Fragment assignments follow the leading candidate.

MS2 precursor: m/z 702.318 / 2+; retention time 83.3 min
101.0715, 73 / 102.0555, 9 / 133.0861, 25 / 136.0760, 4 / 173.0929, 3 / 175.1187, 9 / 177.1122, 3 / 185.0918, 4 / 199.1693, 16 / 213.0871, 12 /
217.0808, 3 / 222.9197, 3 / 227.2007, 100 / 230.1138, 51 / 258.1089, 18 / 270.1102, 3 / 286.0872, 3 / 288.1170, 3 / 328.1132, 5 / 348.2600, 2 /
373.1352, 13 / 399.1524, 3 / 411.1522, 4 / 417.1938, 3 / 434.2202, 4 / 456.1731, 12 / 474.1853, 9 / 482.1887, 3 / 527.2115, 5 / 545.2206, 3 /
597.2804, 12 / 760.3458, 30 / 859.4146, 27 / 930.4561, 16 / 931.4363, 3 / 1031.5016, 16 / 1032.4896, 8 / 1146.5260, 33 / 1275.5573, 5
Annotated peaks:
175.1187,y1 +R
434.2202,y3 +C(+57.02)V
597.2804,y4 +Y
760.3458,y5 +Y
859.4146,y6 +V
930.4561,y7 +A
1031.5016,y8 +T
1146.5260,y9 +D
1275.5573,y10 +E
258.1089,b2 +(+57.02)-AE
373.1352,b3 +D
474.1853,b4 +T
545.2206,b5 +A
417.1938,y3-NH3
456.1731,b4-H2O
527.2115,b5-H2O
101.0715,a1
230.1138,a2
173.0929,internal-TA
217.0808,internal-DT
270.1102,internal-DTA-H2O
288.1170,internal-DTA
102.0555,immonium E
136.0760,immonium Y
Rank 1: (+57.02)-AEDTAVYYC(+57.02)VR
Confidence in the match: likely, 80%
Alternatives: AE(+57.02)DTAVYYC(+57.02)VR, long shot, 5%
The peaks do not settle the modification site.
Precursor neutral mass: 1402.621 Da

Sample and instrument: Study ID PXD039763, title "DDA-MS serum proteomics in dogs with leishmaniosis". Origin (species): Canis lupus familiaris. Experimental condition: material: serum; extract: SCX elution 100 mM NH4HCO3. Digested with trypsin. Acquisition instrument: Q Exactive.